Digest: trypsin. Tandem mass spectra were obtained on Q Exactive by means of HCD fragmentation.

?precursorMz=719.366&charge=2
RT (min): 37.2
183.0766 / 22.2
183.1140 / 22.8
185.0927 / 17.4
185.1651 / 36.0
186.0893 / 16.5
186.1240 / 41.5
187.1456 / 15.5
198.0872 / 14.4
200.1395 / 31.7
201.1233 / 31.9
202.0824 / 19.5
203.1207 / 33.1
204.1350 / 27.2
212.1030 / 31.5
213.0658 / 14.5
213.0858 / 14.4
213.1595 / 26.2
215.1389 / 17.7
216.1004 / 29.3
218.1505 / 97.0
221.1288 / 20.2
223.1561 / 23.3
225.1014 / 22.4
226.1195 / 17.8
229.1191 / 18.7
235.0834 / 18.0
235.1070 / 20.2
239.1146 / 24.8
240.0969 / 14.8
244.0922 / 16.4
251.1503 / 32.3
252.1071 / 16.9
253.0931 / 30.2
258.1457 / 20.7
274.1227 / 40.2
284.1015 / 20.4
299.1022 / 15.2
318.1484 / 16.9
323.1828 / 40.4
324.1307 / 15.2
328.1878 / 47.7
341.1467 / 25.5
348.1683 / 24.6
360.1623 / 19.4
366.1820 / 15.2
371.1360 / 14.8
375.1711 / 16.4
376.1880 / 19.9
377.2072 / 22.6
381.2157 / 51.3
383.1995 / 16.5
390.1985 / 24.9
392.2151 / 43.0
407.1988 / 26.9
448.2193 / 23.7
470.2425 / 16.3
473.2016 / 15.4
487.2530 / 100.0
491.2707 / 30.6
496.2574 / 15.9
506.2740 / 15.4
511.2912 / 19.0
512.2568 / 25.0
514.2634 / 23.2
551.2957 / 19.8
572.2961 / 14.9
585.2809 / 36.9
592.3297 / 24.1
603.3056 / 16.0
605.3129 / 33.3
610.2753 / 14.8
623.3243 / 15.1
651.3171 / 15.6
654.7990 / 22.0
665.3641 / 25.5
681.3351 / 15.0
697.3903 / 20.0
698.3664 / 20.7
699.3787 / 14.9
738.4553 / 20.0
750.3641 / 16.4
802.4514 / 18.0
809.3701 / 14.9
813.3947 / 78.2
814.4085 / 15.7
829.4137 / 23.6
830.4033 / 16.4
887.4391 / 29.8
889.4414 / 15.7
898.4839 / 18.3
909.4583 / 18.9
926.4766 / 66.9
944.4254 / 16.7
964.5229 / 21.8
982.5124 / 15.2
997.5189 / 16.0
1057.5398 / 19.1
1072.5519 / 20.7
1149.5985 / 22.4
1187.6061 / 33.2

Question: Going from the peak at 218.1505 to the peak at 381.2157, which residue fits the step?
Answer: The spacing comes out at 163.0652. That corresponds to tyrosine (Y), residue mass 163.0633.

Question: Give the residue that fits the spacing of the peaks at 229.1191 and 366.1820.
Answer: The gap equals 137.0629 and corresponds to histidine (H), which has a residue mass of 137.0589.

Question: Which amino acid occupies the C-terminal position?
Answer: K, that is, lysine.

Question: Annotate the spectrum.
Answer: 218.1505 [y2 +AK], 381.2157 [y3 +Y], 512.2568 [y4 +M], 887.4391 [y7 +FDL], 1072.5519 [y8 +K(cam)], 605.3129 [y9++ +H], 229.1191 [b2 +LD], 366.1820 [b3 +H], 551.2957 [b4 +K(cam)], 698.3664 [b5 +F], 813.3947 [b6 +D], 407.1988 [b6++], 926.4766 [b7 +L], 200.1395 [y2-H2O], 348.1683 [b3-H2O], 681.3351 [b5-NH3], 909.4583 [b7-NH3], 201.1233 [a2], 898.4839 [a7], 360.1623 [int(DLM)], 376.1880 [int(FDL)], 448.2193 [int(K(cam)FD)], 585.2809 [int(DHK(cam)F)]

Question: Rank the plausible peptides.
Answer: LDHK(cam)FDLMYAK 90%

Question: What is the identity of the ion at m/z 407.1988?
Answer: The ion b6++ accounts for m/z 407.1988: the first 6 residues (LDHKFD), charge 2+.